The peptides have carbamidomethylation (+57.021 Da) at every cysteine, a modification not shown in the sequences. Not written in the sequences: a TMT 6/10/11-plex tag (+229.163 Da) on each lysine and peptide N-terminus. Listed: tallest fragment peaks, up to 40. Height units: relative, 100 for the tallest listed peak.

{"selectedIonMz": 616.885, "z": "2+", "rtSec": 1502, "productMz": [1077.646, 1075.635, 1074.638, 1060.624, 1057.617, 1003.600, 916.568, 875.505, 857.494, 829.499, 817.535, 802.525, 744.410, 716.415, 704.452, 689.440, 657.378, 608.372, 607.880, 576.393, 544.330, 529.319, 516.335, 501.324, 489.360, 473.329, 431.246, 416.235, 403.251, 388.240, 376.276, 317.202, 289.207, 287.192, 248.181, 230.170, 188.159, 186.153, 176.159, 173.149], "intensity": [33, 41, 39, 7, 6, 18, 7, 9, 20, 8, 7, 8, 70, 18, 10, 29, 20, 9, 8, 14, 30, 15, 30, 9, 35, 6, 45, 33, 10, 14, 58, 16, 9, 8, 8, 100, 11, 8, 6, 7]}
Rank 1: GEIQSLK
Probability correct: 0.99
PTMs: only the fixed ones | Chemical formula: C49[13C]8H99N11[15N]2O16 | Matched intensity: 54% | Backbone bonds with an ion: 6 of 6 | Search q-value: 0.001 | Measured neutral mass: 1231.755 Da
Fragment ions: 230.17 (whole tag), 287.19 (b1), 376.28 (y1), 388.24 (a2), 416.24 (b2), 489.36 (y2), 501.32 (a3), 529.32 (b3), 576.39 (y3), 607.88 (precursor-H2O²⁺), 608.37 (precursor-NH3²⁺), 657.38 (b4), 704.45 (y4), 716.42 (a5), 744.41 (b5), 817.54 (y5), 829.50 (a6), 857.49 (b6)

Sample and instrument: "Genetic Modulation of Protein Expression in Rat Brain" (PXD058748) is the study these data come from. Sample from Rattus norvegicus. The proteins had been digested by trypsin. The fragmentation method was HCD, and the measurements were made on Orbitrap Fusion.